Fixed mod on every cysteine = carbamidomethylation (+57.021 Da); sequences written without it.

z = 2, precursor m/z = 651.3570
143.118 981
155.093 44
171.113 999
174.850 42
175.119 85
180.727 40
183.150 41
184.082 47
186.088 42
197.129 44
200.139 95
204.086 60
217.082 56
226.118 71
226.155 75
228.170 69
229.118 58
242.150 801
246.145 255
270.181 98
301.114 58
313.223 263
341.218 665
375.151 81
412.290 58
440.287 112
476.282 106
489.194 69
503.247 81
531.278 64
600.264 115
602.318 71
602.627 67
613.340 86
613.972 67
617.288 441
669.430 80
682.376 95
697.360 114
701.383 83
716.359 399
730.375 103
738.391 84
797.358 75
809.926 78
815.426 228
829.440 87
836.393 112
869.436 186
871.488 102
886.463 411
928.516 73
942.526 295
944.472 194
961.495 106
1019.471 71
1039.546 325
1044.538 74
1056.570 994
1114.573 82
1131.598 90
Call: AVAVVKTSDANIN, probability 99%
Calculated mass: 1300.6987 Da | Share of listed intensity explained: 62% | Cleavages seen: 8 of 12 | From protein: Serotransferrin (TF, Q29443) | Residues the ladder does not order: A1-V2, K6-T7, S8-D9, I12-N13
Fragment matches: 171.113 -> b2 | 1056.570 -> b11 | 143.118 -> a2 | 242.150 -> b3 | 341.218 -> b4 | 1039.546 -> b11-NH3 | 942.526 -> b10 | 313.223 -> a4 | 246.145 -> y2 | 944.472 -> y9-NH3 | 440.287 -> b5 | 961.495 -> y9 | 871.488 -> b9 | 270.181 -> internal-VAV | 1131.598 -> y11 | 1114.573 -> y11-NH3 | 375.151 -> internal-TSDA | 669.430 -> b7 | 228.170 -> internal-VK | 412.290 -> a5 | 301.114 -> internal-DAN | 229.118 -> y2-NH3 | 186.088 -> internal-AN

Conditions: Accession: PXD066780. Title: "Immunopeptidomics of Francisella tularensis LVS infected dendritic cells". The experiment did not involve protease digestion of the sample. The instrument was Q Exactive.